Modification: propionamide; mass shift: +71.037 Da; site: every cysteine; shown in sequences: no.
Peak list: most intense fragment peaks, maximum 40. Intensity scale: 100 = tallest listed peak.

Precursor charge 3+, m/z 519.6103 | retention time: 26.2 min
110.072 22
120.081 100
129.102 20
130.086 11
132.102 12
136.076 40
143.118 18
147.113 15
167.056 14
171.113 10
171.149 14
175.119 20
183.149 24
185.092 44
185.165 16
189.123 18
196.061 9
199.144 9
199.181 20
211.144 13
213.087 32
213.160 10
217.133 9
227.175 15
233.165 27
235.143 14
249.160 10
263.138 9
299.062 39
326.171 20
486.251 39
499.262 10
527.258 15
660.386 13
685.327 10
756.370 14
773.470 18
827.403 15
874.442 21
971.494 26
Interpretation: DPILFPSFIHS[Formyl]QK 0.50 / DPILFPS[Formyl]FIHSQK 0.35
The fragments leave the site open.
Protein's organism: Homo sapiens; Precursor neutral mass: 1555.809 Da
Explained peaks for the first candidate: y1 at 147.113, y4 at 527.258, y7 at 874.442, y8 at 971.494, y8++ at 486.251, b2 at 213.087, b3 at 326.171, y1-H2O at 129.102, y1-NH3 at 130.086, a2 at 185.092, internal PI-CO at 183.149, internal IL-CO at 199.181, internal PI at 211.144, internal IL at 227.175, imm H at 110.072, imm F at 120.081

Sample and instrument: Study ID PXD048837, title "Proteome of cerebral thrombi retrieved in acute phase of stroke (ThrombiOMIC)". Sample species: Homo sapiens. Experimental condition: material: cerebral thrombus; clinical group: acute ischemic stroke with large vessel occlusion; treatment: mechanical thrombectomy; extract: gel portion 130-40 kDa, in-gel tryptic digest. The enzyme used for digestion was trypsin. Tandem mass spectra were obtained on Q Exactive by means of HCD fragmentation.